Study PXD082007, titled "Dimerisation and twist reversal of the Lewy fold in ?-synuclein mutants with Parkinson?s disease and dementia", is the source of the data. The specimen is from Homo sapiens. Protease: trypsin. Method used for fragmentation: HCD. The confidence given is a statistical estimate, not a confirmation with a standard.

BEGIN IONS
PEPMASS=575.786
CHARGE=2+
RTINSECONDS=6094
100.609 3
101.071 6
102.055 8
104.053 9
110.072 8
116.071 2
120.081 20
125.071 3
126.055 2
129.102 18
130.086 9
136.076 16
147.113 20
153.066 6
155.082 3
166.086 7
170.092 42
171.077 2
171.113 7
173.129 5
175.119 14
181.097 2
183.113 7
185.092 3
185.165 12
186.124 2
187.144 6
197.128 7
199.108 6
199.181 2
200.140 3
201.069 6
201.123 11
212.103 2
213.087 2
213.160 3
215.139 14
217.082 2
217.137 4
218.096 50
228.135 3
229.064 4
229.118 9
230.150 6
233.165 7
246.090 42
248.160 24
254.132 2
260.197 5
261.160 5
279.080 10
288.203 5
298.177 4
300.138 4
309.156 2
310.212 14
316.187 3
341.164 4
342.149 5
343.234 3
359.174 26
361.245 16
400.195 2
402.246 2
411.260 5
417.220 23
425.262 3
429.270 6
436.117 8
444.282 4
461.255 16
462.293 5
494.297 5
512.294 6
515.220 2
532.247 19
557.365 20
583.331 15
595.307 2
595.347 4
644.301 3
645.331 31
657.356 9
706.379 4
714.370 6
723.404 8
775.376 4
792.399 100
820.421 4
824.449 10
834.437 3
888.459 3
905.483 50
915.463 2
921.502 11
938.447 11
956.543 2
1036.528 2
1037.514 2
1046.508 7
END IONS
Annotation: 101.071 Q immonium | 104.053 M immonium | 120.081 F immonium | 175.119 y(1) | 201.123 internal ID-CO | 218.096 a(2) | 229.064 b(2)-NH3 | 229.118 internal ID | 233.165 internal IF-CO | 246.090 b(2) | 261.160 internal IF | 341.164 b(3)-H2O | 342.149 b(3)-NH3 | 359.174 b(3) | 400.195 y(3)-NH3 | 417.220 y(3) | 515.220 y(4)-NH3 | 532.247 y(4) | 645.331 y(5) | 775.376 y(6)-NH3 | 792.399 y(6) | 888.459 y(7)-NH3 | 905.483 y(7) | 1036.528 y(8)
Top hit: NMIFIDQNR (prob. 0.99)
Molecular formula: C49H79N15O15S
Monoisotopic mass: 1149.5601 Da
Matched intensity: 46%
Protein match: Translation factor GUF1, mitochondrial (GUF1, Q8N442)
Location: 501-509
Protein's organism: Homo sapiens
Order not shown by the fragments: Q7-N8